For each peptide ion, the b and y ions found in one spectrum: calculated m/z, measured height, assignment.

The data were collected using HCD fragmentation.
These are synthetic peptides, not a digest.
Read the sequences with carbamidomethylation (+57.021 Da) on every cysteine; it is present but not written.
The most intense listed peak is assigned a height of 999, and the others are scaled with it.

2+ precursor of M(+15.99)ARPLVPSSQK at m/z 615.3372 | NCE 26
147.113 / 170 [y1+], 275.171 / 80 [y2+], 362.203 / 80 [y3+], 375.181 / 80 [b3+],
546.288 / 769 [y5+], 585.318 / 50 [b5+], 684.386 / 999 [b6+], 855.493 / 110 [y8+],
868.471 / 130 [b8+], 955.503 / 250 [b9+], 1083.562 / 260 [b10+]

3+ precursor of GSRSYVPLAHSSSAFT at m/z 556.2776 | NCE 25
120.066 / 666 [y1+], 267.134 / 176 [y2+], 374.193 / 39 [b7++], 430.735 / 39 [b8++],
466.253 / 20 [b9++], 534.783 / 118 [b10++], 551.257 / 20 [b5+], 578.299 / 118 [b11++],
621.815 / 78 [b12++], 650.326 / 157 [b6+], 665.331 / 176 [b13++], 700.849 / 999 [b14++],
774.384 / 862 [b15++], 860.462 / 39 [b8+], 931.500 / 78 [b9+]

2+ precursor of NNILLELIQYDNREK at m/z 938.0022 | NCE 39
147.113 / 40 [y1+], 229.093 / 999 [b2+], 342.177 / 609 [b3+], 432.257 / 40 [y3+],
455.261 / 110 [b4+], 546.299 / 410 [y4+], 568.345 / 20 [b5+], 661.326 / 40 [y5+],
697.388 / 20 [b6+], 824.390 / 120 [y6+], 952.448 / 150 [y7+], 1065.532 / 210 [y8+],
1178.616 / 150 [y9+], 1307.659 / 220 [y10+], 1420.743 / 180 [y11+], 1533.827 / 150 [y12+]

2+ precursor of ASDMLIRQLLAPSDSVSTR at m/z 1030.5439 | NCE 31
175.119 / 210 [y1+], 274.103 / 50 [b3+], 363.199 / 30 [y3+], 518.228 / 50 [b5+],
549.299 / 999 [y5+], 631.312 / 30 [b6+], 715.392 / 30 [y13++], 787.413 / 100 [b7+],
848.411 / 270 [y8+], 893.996 / 869 [y16++], 919.448 / 160 [y9+], 951.509 / 40 [y17++],
1032.532 / 110 [y10+], 1141.640 / 100 [b10+], 1145.616 / 40 [y11+], 1212.677 / 180 [b11+],
1273.675 / 80 [y12+], 1511.789 / 240 [b14+]

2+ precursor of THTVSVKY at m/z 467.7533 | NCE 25
182.081 / 390 [y1+], 239.114 / 969 [b2+], 310.176 / 380 [y2+], 340.162 / 190 [b3+],
377.216 / 160 [b7++], 409.245 / 40 [y3+], 417.229 / 380 [y7++], 439.230 / 110 [b4+],
496.277 / 140 [y4+], 526.262 / 180 [b5+], 595.345 / 170 [y5+], 625.330 / 400 [b6+],
696.393 / 999 [y6+], 753.425 / 140 [b7+]

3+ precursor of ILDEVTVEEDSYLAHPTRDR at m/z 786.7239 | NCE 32
175.119 / 220 [y1+], 227.175 / 190 [b2+], 290.146 / 10 [y2+], 342.202 / 160 [b3+],
471.245 / 90 [b4+], 570.313 / 30 [b5+], 608.315 / 360 [y10++], 644.347 / 40 [y5+],
665.829 / 80 [y11++], 671.361 / 20 [b6+], 730.350 / 140 [y12++], 781.406 / 30 [y6+],
794.871 / 290 [y13++], 844.405 / 290 [y14++], 894.929 / 999 [y15++], 944.463 / 390 [y16++],
1008.985 / 240 [y17++], 1066.498 / 949 [y18++], 1123.040 / 230 [y19++], 1215.623 / 20 [y10+]

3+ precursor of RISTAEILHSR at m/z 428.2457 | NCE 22
175.119 / 40 [y1+], 200.109 / 240 [y3++], 256.651 / 320 [y4++], 262.151 / 200 [y2+],
265.158 / 20 [b5++], 313.193 / 270 [y5++], 329.680 / 90 [b6++], 357.224 / 10 [b3+],
377.714 / 90 [y6++], 386.222 / 110 [b7++], 399.210 / 969 [y3+], 413.233 / 40 [y7++],
442.764 / 40 [b8++], 458.272 / 120 [b4+], 507.272 / 20 [y9++], 511.293 / 120 [b9++],
512.294 / 729 [y4+], 529.309 / 310 [b5+], 554.809 / 30 [b10++], 563.814 / 40 [y10++],
625.378 / 230 [y5+], 658.352 / 999 [b6+], 754.421 / 80 [y6+], 771.436 / 519 [b7+],
884.520 / 140 [b8+]

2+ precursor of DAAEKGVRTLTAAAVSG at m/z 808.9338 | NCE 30
163.071 / 130 [y2+], 187.071 / 140 [b2+], 258.108 / 180 [b3+], 262.140 / 60 [y3+],
387.151 / 90 [b4+], 515.246 / 20 [b5+], 521.288 / 20 [b10++], 571.812 / 50 [b11++],
572.267 / 20 [b6+], 607.330 / 190 [b12++], 642.849 / 519 [b13++], 671.336 / 30 [b7+],
678.367 / 999 [b14++], 727.902 / 290 [b15++], 771.418 / 110 [b16++], 827.437 / 40 [b8+],
946.532 / 30 [y10+], 1041.569 / 40 [b10+], 1102.621 / 100 [y12+], 1142.616 / 40 [b11+],
1213.654 / 50 [b12+], 1230.716 / 30 [y13+], 1284.691 / 90 [b13+], 1355.728 / 220 [b14+],
1454.796 / 40 [b15+]

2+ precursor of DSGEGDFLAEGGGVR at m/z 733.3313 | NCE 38
175.119 / 320 [y1+], 203.066 / 150 [b2+], 260.088 / 90 [b3+], 274.187 / 30 [y2+],
331.209 / 40 [y3+], 388.230 / 90 [y4+], 389.130 / 60 [b4+], 445.252 / 789 [y5+],
446.152 / 60 [b5+], 561.179 / 40 [b6+], 574.294 / 410 [y6+], 645.331 / 999 [y7+],
708.247 / 20 [b7+], 758.416 / 539 [y8+], 905.484 / 440 [y9+], 1020.511 / 150 [y10+],
1077.532 / 410 [y11+], 1206.575 / 40 [y12+], 1263.596 / 50 [y13+]

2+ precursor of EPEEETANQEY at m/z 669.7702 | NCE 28
182.081 / 999 [y1+], 227.103 / 40 [b2+], 311.124 / 100 [y2+], 356.145 / 120 [b3+],
439.182 / 140 [y3+], 485.188 / 210 [b4+], 553.225 / 50 [y4+], 614.230 / 190 [b5+],
624.262 / 30 [y5+], 715.278 / 300 [b6+], 786.315 / 470 [b7+], 900.358 / 350 [b8+],
1028.417 / 330 [b9+], 1157.459 / 130 [b10+]

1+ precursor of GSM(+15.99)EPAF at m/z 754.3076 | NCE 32
166.086 / 50 [y1+], 237.123 / 180 [y2+], 292.096 / 170 [b3+], 334.176 / 999 [y3+],
421.139 / 150 [b4+], 463.219 / 50 [y4+], 518.192 / 50 [b5+], 589.229 / 70 [b6+]